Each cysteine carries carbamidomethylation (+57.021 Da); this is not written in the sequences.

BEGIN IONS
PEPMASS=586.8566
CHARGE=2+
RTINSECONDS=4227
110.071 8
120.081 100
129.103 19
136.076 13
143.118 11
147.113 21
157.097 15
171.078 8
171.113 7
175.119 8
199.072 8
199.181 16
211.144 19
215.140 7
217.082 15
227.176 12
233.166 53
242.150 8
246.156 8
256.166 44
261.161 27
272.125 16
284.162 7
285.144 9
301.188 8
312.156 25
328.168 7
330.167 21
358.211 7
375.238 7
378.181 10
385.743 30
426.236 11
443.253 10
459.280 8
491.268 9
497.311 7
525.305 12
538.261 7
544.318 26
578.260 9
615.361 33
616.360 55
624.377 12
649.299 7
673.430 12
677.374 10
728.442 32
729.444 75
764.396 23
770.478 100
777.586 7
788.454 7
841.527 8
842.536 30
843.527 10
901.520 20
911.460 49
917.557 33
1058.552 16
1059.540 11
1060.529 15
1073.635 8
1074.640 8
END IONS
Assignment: VGVFPSLQVVK
Conf.: very strong
Modifications: none | Elemental formula: C56H93N13O14 | Calculated mass: 1171.6965 Da | Error: +1.8 ppm | Matched intensity: 35% | Neutral mass: 1171.699 Da
Fragment matches: 120.081 Imm-F | 129.103 a2 | 147.113 y1 | 157.097 b2 | 256.166 b3 | 385.743 y7 2+ | 426.236 int. PSLQ | 459.280 y8 2+ | 525.305 int. PSLQV | 624.377 int. PSLQVV | 673.430 y6 | 770.478 y7 | 917.557 y8 | 1073.635 y10 | 1074.640 y10 isotope

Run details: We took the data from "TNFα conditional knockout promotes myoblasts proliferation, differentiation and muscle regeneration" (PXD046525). The sample derives from Mus musculus. Protein digestion was performed with trypsin. Instrument: Orbitrap Exploris 480, HCD.